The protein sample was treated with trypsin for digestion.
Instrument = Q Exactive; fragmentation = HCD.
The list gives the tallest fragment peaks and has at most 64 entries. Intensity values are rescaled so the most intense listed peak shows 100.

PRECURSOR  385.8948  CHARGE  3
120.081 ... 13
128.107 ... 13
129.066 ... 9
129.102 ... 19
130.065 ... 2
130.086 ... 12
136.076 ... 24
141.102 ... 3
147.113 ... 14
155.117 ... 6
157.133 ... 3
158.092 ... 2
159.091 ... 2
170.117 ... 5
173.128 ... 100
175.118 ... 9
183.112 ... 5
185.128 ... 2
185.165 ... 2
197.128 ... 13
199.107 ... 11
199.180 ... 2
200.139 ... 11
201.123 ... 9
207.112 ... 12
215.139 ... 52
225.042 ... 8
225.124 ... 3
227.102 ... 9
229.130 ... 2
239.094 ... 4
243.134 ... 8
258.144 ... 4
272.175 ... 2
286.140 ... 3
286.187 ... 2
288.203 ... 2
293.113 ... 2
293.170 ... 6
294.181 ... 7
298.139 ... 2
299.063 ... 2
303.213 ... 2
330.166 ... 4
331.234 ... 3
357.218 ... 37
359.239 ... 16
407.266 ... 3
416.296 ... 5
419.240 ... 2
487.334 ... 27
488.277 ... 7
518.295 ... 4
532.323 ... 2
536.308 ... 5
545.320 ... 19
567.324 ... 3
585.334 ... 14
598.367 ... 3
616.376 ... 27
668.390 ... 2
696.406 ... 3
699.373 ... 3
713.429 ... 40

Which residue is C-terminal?
The residue is lysine (K).

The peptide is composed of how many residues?
The peptide is 10 residues long.

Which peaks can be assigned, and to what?
147.113 y1 +K | 303.213 y2 +R | 416.296 y3 +I | 487.334 y4 +A | 616.376 y5 +E | 713.429 y6 +P | 357.218 y6++ | 201.123 b2 +SI | 330.166 b3 +E | 129.102 y1-H2O | 130.086 y1-NH3 | 286.187 y2-NH3 | 200.139 y3-NH3++ | 598.367 y5-H2O | 696.406 y6-NH3 | 183.112 b2-H2O | 173.128 a2 | 157.133 internal AI-CO | 185.128 internal AI | 199.107 internal PE-CO | 215.139 internal IE-CO | 225.124 internal IE-H2O | 227.102 internal PE | 243.134 internal IE | 298.139 internal PEA | 567.324 internal PEAIR

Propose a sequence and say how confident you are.
SIEIPEAIRK (0.99)

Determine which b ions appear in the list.
b2 and b3.

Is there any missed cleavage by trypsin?
1 (after R9).